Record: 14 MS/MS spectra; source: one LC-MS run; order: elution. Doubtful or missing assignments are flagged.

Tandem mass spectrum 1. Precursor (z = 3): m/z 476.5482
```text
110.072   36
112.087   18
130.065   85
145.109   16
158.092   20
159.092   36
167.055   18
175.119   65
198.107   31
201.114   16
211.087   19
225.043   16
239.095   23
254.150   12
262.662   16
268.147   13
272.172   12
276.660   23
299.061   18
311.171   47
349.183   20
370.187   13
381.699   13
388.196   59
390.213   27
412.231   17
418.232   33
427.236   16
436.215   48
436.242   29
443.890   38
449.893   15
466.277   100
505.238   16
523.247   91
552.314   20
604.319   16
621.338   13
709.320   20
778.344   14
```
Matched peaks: 110.072 -> immonium H, 112.087 -> immonium R-NH3, 145.109 -> tag ion, 158.092 -> y1-NH3, 159.092 -> immonium W, 175.119 -> y1, 268.147 -> b3-NH3++, 276.660 -> b3++, 311.171 -> b4-H3PO4++, 349.183 -> y3, 436.215 -> y4, 443.890 -> precursor-H3PO4+++, 505.238 -> y5-H2O, 523.247 -> y5, 552.314 -> b3, 621.338 -> b4-H3PO4, 709.320 -> y6, 778.344 -> y7-H3PO4
Peptide: (+144.10)-RHNS(+79.97)WSSSSR (confidence 99%)
Modifications: an iTRAQ 4-plex tag on the N-terminus and phosphorylation on S4
Intensity explained: 48%
Source protein: Enhancer of mRNA-decapping protein 3 (Edc3, Q8K2D3)

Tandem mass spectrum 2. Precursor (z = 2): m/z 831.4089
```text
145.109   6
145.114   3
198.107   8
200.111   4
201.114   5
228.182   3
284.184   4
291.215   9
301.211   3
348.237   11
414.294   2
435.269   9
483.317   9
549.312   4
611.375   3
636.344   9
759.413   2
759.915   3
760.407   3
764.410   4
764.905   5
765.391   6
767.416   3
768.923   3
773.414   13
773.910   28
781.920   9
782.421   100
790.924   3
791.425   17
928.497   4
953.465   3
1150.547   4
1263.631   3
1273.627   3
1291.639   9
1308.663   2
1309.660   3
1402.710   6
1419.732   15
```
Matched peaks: 145.109 -> tag ion, 291.215 -> y1, 301.211 -> b1, 348.237 -> y2, 414.294 -> b2, 435.269 -> y3, 483.317 -> b3-H3PO4, 549.312 -> y4, 611.375 -> b4-H3PO4, 636.344 -> y5, 765.391 -> y6, 782.421 -> precursor-H3PO4++, 928.497 -> b7-H3PO4, 953.465 -> y8, 1150.547 -> y10-H3PO4, 1263.631 -> y11-H3PO4, 1273.627 -> b11-H3PO4
Peptide: (+144.10)-RLS(+79.97)QSTESNSGK(+144.10) (confidence 95%)
Modifications: an iTRAQ 4-plex tag on the N-terminus, phosphorylation on S3 and an iTRAQ 4-plex tag on K12
Intensity explained: 55%
Source protein: DENN domain-containing protein 2A (Dennd2a, Q8C4S8)

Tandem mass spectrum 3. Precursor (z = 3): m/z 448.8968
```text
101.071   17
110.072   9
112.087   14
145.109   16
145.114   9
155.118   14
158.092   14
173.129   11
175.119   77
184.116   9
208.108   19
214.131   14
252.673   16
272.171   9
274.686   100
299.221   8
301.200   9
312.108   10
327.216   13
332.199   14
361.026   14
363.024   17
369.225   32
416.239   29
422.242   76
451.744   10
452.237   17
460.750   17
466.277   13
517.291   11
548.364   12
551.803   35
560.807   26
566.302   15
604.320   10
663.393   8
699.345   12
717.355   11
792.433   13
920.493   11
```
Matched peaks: 101.071 -> immonium Q, 112.087 -> immonium R-NH3, 145.109 -> tag ion, 158.092 -> y1-NH3, 175.119 -> y1, 274.686 -> y3++, 312.108 -> b1, 327.216 -> b2-H3PO4, 332.199 -> y4++, 416.239 -> precursor-H3PO4+++, 451.744 -> y6-H2O++, 452.237 -> y6-NH3++, 460.750 -> y6++, 517.291 -> y7++, 548.364 -> y3, 663.393 -> y4, 699.345 -> b5-H3PO4, 792.433 -> y5, 920.493 -> y6
Peptide: (+144.10)-S(+79.97)IQEDTK(+144.10)R (confidence 99%)
Modifications: an iTRAQ 4-plex tag on the N-terminus, phosphorylation on S1 and an iTRAQ 4-plex tag on K7
Intensity explained: 53%
Source protein: EH domain-binding protein 1 (Ehbp1, Q69ZW3)

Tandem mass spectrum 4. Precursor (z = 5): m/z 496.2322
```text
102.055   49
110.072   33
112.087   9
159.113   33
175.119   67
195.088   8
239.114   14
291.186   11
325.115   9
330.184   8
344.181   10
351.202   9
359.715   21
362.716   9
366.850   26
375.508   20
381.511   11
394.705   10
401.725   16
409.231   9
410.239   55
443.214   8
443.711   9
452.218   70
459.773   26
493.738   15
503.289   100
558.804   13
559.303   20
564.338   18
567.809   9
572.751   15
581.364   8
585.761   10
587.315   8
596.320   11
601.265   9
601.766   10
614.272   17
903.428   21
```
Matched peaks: 102.055 -> immonium E, 110.072 -> immonium H, 112.087 -> immonium R-NH3, 175.119 -> y1, 239.114 -> internal TH, 291.186 -> y4++, 344.181 -> b4++, 351.202 -> y5-NH3++, 359.715 -> y5++, 394.705 -> b5++, 401.725 -> y6-NH3++, 410.239 -> y6++, 443.214 -> b6-H2O++, 443.711 -> b6-H2O++ isotope, 452.218 -> b6++, 459.773 -> y7++, 493.738 -> b7-H3PO4++, 503.289 -> y8++, 558.804 -> y9-H2O++, 564.338 -> y4-NH3, 567.809 -> y9++, 581.364 -> y4, 587.315 -> y10-H2O++, 596.320 -> y10++, 903.428 -> b6
Peptide: (+144.10)-REEQTDT(+79.97)SDGESVTHHIRR (confidence 60%); else (+144.10)-REEQTDTSDGES(+79.97)VTHHIRR (confidence 20%); else (+144.10)-REEQTDTS(+79.97)DGESVTHHIRR (confidence 15%)
The peaks do not settle the modification site.
Source protein: Guanine nucleotide-binding protein-like 1 (Gnl1, P36916)

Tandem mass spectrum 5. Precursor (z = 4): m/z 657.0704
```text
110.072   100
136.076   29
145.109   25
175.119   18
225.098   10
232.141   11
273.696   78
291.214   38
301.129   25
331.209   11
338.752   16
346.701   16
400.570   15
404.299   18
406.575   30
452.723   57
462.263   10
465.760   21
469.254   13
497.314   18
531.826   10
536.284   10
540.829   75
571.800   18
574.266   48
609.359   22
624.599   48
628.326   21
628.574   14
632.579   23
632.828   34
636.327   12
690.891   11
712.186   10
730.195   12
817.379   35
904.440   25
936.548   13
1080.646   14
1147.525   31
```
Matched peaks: 110.072 -> immonium H, 136.076 -> immonium Y, 145.109 -> tag ion, 225.098 -> internal HS, 291.214 -> y1, 301.129 -> internal YH, 338.752 -> y3++, 404.299 -> y2, 406.575 -> y8+++, 452.723 -> b6-H3PO4++, 497.314 -> y6++, 531.826 -> y7-H2O++, 540.829 -> y7++, 574.266 -> b8-H3PO4++, 609.359 -> y8++, 632.579 -> precursor-H3PO4++++, 632.828 -> precursor-H3PO4++++ isotope, 690.891 -> y9++, 904.440 -> b6-H3PO4, 1080.646 -> y7, 1147.525 -> b8-H3PO4
Peptide: (+144.10)-RQQYS(+79.97)DQDYHSSTEK(+144.10)LK(+144.10) (confidence 99%)
Modifications: an iTRAQ 4-plex tag on the N-terminus, phosphorylation on S5, an iTRAQ 4-plex tag on K15 and an iTRAQ 4-plex tag on K17
Intensity explained: 63%
Source protein: Tight junction protein 2 (Tjp2, Q9Z0U1)

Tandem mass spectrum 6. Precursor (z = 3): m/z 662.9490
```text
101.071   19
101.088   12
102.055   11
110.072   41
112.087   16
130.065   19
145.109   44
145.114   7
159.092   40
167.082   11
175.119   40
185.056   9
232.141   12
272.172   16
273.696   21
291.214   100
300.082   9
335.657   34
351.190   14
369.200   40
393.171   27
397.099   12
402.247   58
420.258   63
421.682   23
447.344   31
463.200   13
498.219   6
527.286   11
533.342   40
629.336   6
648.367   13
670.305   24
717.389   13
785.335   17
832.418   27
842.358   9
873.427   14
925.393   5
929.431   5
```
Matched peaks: 102.055 -> immonium E, 110.072 -> immonium H, 145.109 -> tag ion, 159.092 -> immonium W, 232.141 -> b1, 291.214 -> y1, 335.657 -> b4++, 351.190 -> b2-H2O, 369.200 -> b2, 393.171 -> b5++, 402.247 -> y2-H2O, 420.258 -> y2, 421.682 -> b6++, 463.200 -> b7-H2O++, 527.286 -> a3, 533.342 -> y3, 648.367 -> y4, 670.305 -> b4, 717.389 -> y5-H3PO4, 785.335 -> b5, 832.418 -> y6-H3PO4, 842.358 -> b6, 925.393 -> b7-H2O
Peptide: (+144.10)-SHWDDGTNDS(+79.97)DLEK(+144.10) (confidence 85%); else (+144.10)-SHWDDGT(+79.97)NDSDLEK(+144.10) (confidence 15%)
The peaks do not settle the modification site.
Modifications: an iTRAQ 4-plex tag on the N-terminus, phosphorylation on S10 and an iTRAQ 4-plex tag on K14
Intensity explained: 73%
Source protein: Microtubule-associated protein 1A (Map1a, Q9QYR6)

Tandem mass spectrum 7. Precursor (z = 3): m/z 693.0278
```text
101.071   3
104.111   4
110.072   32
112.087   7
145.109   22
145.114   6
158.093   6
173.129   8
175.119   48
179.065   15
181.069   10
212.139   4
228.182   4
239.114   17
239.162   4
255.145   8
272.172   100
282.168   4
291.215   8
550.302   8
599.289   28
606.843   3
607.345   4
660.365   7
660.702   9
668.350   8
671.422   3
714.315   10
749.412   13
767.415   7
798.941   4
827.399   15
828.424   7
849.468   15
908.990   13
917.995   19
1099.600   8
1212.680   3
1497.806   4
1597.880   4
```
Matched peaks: 110.072 -> immonium H, 112.087 -> immonium R-NH3, 145.109 -> tag ion, 158.093 -> y1-NH3, 175.119 -> y1, 255.145 -> y2-NH3, 272.172 -> y2, 282.168 -> b1, 550.302 -> y9-H3PO4++, 599.289 -> y9++, 606.843 -> y10-H3PO4++, 607.345 -> y10-H3PO4++ isotope, 660.365 -> precursor-H3PO4+++, 660.702 -> precursor-H3PO4+++ isotope, 668.350 -> b5, 714.315 -> y7-H3PO4, 749.412 -> b6-H2O, 767.415 -> b6, 798.941 -> y14-H3PO4++, 827.399 -> y8-H3PO4, 849.468 -> y15-H3PO4++, 1099.600 -> y9-H3PO4, 1212.680 -> y10-H3PO4, 1497.806 -> y13-H3PO4
Peptide: (+144.10)-HTVGEVIK(+144.10)LDSNGS(+79.97)PR (confidence 85%); else (+144.10)-HTVGEVIK(+144.10)LDS(+79.97)NGSPR (confidence 10%)
The peaks do not settle the modification site.
Modifications: an iTRAQ 4-plex tag on the N-terminus, an iTRAQ 4-plex tag on K8 and phosphorylation on S14
Intensity explained: 74%
Source protein: Serine/threonine-protein kinase Nek1 (Nek1, P51954)

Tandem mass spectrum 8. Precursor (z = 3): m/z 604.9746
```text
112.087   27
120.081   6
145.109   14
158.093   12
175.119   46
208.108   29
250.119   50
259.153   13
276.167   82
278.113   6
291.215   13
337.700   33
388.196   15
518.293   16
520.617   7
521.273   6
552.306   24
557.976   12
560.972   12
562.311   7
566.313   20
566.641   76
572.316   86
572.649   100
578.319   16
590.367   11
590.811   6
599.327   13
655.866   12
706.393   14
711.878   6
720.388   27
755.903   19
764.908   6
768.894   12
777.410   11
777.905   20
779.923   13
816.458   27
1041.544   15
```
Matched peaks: 112.087 -> immonium R-NH3, 145.109 -> tag ion, 158.093 -> y1-NH3, 175.119 -> y1, 259.153 -> b1, 276.167 -> y2, 337.700 -> y5++, 388.196 -> b2, 518.293 -> y4, 521.273 -> b8-H3PO4++, 572.316 -> precursor-H3PO4+++, 572.649 -> precursor-H3PO4+++ isotope, 599.327 -> b9-H3PO4++, 655.866 -> b10-H3PO4++, 720.388 -> b11-H3PO4++, 1041.544 -> b8-H3PO4
Peptide: (+144.10)-NELRLSS(+79.97)DRLETR (confidence 50%); else (+144.10)-NELRLS(+79.97)SDRLETR (confidence 45%)
The peaks do not settle the modification site.
Source protein: Unconventional myosin-XVIIIa (Myo18a, Q9JMH9)

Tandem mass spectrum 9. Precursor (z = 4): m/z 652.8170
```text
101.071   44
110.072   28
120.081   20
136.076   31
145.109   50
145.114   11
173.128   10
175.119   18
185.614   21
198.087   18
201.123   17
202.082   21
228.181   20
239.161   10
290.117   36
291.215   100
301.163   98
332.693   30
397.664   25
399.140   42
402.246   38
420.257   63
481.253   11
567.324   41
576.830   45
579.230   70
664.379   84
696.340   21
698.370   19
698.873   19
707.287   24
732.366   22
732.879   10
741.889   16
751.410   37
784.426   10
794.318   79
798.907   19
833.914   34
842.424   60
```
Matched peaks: 101.071 -> immonium Q, 120.081 -> immonium F, 145.109 -> tag ion, 173.128 -> internal SL-CO, 201.123 -> internal SL, 202.082 -> internal SN, 291.215 -> y1, 301.163 -> b2-H3PO4, 332.693 -> y4++, 399.140 -> b2, 402.246 -> y2-H2O, 420.257 -> y2, 567.324 -> y3, 576.830 -> y7++, 579.230 -> b4-H2O, 664.379 -> y4, 698.370 -> y9++, 698.873 -> y9++ isotope, 707.287 -> b5-H2O, 732.879 -> y10-H2O++, 741.889 -> y10++, 751.410 -> y5, 794.318 -> b6-H2O, 798.907 -> y11++, 833.914 -> y12-NH3++, 842.424 -> y12++
Peptide: (+144.10)-SS(+79.97)PTQSLSNSNEK(+144.10)ESPFEK(+144.10) (confidence 90%); else (+144.10)-S(+79.97)SPTQSLSNSNEK(+144.10)ESPFEK(+144.10) (confidence 10%)
The peaks do not settle the modification site.
Modifications: an iTRAQ 4-plex tag on the N-terminus, phosphorylation on S2, an iTRAQ 4-plex tag on K13 and an iTRAQ 4-plex tag on K19
Intensity explained: 79%
Source protein: Proliferation marker protein Ki-67 (Mki67, E9PVX6)

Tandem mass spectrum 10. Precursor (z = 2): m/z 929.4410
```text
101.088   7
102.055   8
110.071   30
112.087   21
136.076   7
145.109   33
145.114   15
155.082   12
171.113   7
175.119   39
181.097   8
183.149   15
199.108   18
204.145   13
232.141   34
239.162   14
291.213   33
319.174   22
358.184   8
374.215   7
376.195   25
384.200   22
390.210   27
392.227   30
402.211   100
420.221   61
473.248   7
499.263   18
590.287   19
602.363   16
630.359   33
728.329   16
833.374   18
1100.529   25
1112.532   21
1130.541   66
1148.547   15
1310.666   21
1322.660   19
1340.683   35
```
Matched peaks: 102.055 -> immonium E, 112.087 -> immonium R-NH3, 145.109 -> tag ion, 171.113 -> internal TP-CO, 175.119 -> y1, 181.097 -> internal TP-H2O, 199.108 -> internal TP, 204.145 -> a1, 232.141 -> b1, 319.174 -> b2, 390.210 -> y3, 392.227 -> a3, 402.211 -> b3-H2O, 420.221 -> b3, 499.263 -> b4-H2O, 590.287 -> y5, 602.363 -> a5, 630.359 -> b5, 833.374 -> y8-H3PO4, 1130.541 -> y11-H3PO4, 1340.683 -> y13-H3PO4
Peptide: (+144.10)-SSTPLPTVSSS(+79.97)AENTR (confidence 45%); else (+144.10)-SSTPLPTVS(+79.97)SSAENTR (confidence 30%); else (+144.10)-SSTPLPTVSS(+79.97)SAENTR (confidence 20%)
The peaks do not settle the modification site.
Source protein: Lamina-associated polypeptide 2, isoforms alpha/zeta (Tmpo, Q61033)

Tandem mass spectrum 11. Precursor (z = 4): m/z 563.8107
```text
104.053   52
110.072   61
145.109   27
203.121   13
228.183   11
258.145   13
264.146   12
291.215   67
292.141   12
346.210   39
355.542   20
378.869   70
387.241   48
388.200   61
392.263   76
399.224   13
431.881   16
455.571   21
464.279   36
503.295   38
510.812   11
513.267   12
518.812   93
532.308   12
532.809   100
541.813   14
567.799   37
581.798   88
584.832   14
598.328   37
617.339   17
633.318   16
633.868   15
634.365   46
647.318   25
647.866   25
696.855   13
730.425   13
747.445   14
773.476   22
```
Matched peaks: 104.053 -> immonium M, 110.072 -> immonium H, 145.109 -> tag ion, 291.215 -> y1, 292.141 -> internal PGH, 387.241 -> b5-H3PO4++, 388.200 -> b8+++, 392.263 -> y2, 431.881 -> b9+++, 464.279 -> b7-H3PO4++, 503.295 -> y3-NH3, 513.267 -> b7++, 532.809 -> b8-H3PO4++, 581.798 -> b8++, 598.328 -> b9-H3PO4++, 617.339 -> y4-NH3, 634.365 -> y4, 647.318 -> b9++, 647.866 -> b10-H3PO4++, 696.855 -> b10++, 730.425 -> y5-NH3, 747.445 -> y5, 773.476 -> b5-H3PO4
Peptide: (+144.10)-ISSK(+144.10)S(+79.97)PGHMVILNQTK(+144.10) (confidence 70%); else (+144.10)-IS(+79.97)SK(+144.10)SPGHMVILNQTK(+144.10) (confidence 15%); else (+144.10)-ISS(+79.97)K(+144.10)SPGHMVILNQTK(+144.10) (confidence 10%)
The peaks do not settle the modification site.
Source protein: SAFB-like transcription modulator (Sltm, Q8CH25)

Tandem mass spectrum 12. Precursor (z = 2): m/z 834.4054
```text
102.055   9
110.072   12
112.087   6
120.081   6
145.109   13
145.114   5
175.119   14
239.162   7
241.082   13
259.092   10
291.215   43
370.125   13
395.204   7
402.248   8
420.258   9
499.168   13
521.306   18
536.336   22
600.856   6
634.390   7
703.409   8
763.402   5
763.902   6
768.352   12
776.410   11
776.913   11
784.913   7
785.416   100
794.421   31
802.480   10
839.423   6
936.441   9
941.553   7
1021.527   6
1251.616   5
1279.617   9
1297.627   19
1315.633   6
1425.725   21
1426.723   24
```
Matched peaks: 102.055 -> immonium E, 110.072 -> immonium H, 145.109 -> tag ion, 291.215 -> y1, 402.248 -> y2-H2O, 420.258 -> y2, 521.306 -> y3, 634.390 -> y4, 785.416 -> precursor-H3PO4++, 794.421 -> y5, 936.441 -> b7-H3PO4, 1279.617 -> b10-H3PO4
Peptide: (+144.10)-SHQPLS(+79.97)C(+57.02)LTEK(+144.10) (confidence 90%); else (+144.10)-S(+79.97)HQPLSC(+57.02)LTEK(+144.10) (confidence 10%)
The peaks do not settle the modification site.
Modifications: an iTRAQ 4-plex tag on the N-terminus, phosphorylation on S6, carbamidomethylation on C7 and an iTRAQ 4-plex tag on K11
Intensity explained: 48%
Source protein: Optineurin (Optn, Q8K3K8)

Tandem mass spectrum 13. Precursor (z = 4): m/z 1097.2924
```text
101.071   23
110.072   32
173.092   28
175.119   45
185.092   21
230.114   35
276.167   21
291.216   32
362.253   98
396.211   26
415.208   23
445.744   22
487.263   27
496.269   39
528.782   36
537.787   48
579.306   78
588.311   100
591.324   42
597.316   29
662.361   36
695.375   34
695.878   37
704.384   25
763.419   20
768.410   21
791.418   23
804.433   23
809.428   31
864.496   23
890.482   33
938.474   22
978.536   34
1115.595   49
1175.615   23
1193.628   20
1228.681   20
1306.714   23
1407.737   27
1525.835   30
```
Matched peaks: 101.071 -> immonium Q, 110.072 -> immonium H, 173.092 -> internal AT, 175.119 -> y1, 230.114 -> internal TQ, 276.167 -> y2, 396.211 -> b6++, 445.744 -> b7++, 487.263 -> b8-H2O++, 496.269 -> b8++, 537.787 -> b9-H2O++, 588.311 -> b10-H2O++, 597.316 -> b10++, 695.375 -> b12-H2O++, 695.878 -> b12-H2O++ isotope, 704.384 -> b5, 763.419 -> a6, 768.410 -> b13++, 791.418 -> b6, 864.496 -> y7, 890.482 -> b7, 978.536 -> y8, 1115.595 -> y9, 1175.615 -> b10-H2O, 1193.628 -> b10, 1228.681 -> y10, 1306.714 -> b11
Peptide: (+144.10)-RTNTSSVTTTITQATATANTANTENS(+79.97)PQALHNSQFLLTR (confidence 45%); else (+144.10)-RTNTSSVTTTITQATAT(+79.97)ANTANTENSPQALHNSQFLLTR (confidence 10%); else (+144.10)-RTNTSSVTTTITQATATANT(+79.97)ANTENSPQALHNSQFLLTR (confidence 10%); else (+144.10)-RTNTSSVTTTITQATATANTANT(+79.97)ENSPQALHNSQFLLTR (confidence 10%)
The peaks do not settle the modification site.

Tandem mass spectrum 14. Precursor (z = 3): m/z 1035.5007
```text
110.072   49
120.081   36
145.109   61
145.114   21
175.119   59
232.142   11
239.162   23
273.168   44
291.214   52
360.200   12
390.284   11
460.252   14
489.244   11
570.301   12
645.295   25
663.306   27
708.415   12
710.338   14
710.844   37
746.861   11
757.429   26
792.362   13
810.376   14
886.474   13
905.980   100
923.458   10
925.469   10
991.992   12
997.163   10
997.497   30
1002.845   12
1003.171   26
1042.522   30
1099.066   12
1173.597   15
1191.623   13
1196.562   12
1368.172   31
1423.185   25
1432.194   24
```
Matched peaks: 120.081 -> immonium F, 145.109 -> tag ion, 175.119 -> y1, 273.168 -> b1, 360.200 -> b2, 489.244 -> b3, 570.301 -> y5-NH3, 645.295 -> b5-H2O, 663.306 -> b5, 757.429 -> y7, 792.362 -> b6-H2O, 810.376 -> b6, 886.474 -> y8, 905.980 -> y17-H3PO4++, 923.458 -> b7, 1002.845 -> precursor-H3PO4+++, 1042.522 -> y20-H3PO4++, 1099.066 -> y21-H3PO4++, 1196.562 -> b10
Peptide: (+144.10)-QSESSFITGDINS(+79.97)SASLNREGLLNNAR (confidence 40%); else (+144.10)-QSESSFITGDINSSAS(+79.97)LNREGLLNNAR (confidence 25%); else (+144.10)-QSESSFITGDINSS(+79.97)ASLNREGLLNNAR (confidence 25%)
The peaks do not settle the modification site.
Source protein: Adhesion G protein-coupled receptor L3 (Adgrl3, Q80TS3)

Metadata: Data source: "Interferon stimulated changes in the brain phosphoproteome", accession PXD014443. Sample source (organism): Mus musculus. Recorded for this sample: material: primary astrocytes; extract: singly phosphorylated peptides; fraction: 2. Digestion: trypsin. Source instrument: Q Exactive.